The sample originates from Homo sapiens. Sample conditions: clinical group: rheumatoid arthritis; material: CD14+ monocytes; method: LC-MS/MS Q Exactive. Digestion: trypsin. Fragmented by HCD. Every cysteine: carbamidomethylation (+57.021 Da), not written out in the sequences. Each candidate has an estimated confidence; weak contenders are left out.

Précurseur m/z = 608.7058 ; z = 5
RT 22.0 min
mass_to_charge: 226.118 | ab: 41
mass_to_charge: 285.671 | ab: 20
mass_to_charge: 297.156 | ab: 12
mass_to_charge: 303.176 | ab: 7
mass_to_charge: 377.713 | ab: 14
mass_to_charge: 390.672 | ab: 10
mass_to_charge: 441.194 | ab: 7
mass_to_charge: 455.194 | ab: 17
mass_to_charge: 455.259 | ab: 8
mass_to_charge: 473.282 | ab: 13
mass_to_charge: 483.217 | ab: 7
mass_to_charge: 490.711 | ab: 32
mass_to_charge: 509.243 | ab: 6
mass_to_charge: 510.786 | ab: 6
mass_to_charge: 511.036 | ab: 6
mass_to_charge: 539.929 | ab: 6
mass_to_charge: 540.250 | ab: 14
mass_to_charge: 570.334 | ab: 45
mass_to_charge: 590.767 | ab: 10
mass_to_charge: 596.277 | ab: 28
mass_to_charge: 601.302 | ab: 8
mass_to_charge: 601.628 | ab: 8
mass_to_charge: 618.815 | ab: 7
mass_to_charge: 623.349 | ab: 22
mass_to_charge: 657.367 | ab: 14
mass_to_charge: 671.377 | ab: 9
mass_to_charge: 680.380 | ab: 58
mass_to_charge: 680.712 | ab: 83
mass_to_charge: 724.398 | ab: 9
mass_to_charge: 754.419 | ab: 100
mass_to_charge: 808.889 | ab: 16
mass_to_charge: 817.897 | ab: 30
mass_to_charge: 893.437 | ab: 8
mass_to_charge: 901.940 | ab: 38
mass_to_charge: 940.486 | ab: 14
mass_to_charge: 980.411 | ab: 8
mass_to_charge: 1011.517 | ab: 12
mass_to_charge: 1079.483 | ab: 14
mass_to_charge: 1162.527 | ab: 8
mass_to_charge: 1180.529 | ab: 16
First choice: HRGEGENEAVTPKGATPAPQAGEPSPGLGAR at M+1
Confidence: 0.90
Modifications: none; Formula: C127H204N42O45; Backbone bonds with an ion: 14 of 30; Protein match: Reticulon-1 (RTN1, Q16799); Order not fixed by the main ion series: H1-N7, P12-T16, P17-A18, P19-Q20, G22-E23, G27-L28, G29-R31
Fragment annotation: 303.176 [y3] | 473.282 [y5] | 570.334 [y6] | 285.671 [y6++] | 657.367 [y7] | 754.419 [y8] | 377.713 [y8++] | 940.486 [y10] | 1011.517 [y11] | 618.815 [y13++] | 390.672 [b7++] | 455.194 [b8++] | 980.411 [b9] | 490.711 [b9++] | 1079.483 [b10] | 540.250 [b10++] | 1180.529 [b11] | 590.767 [b11++] | 817.897 [b16++] | 901.940 [b18++] | 601.628 [b18+++] | 1162.527 [b11-H2O] | 808.889 [b16-H2O++] | 226.118 [internal-PQ] | 297.156 [internal-APQ] | 455.259 [internal-PKGAT] | 483.217 [internal-PQAGE]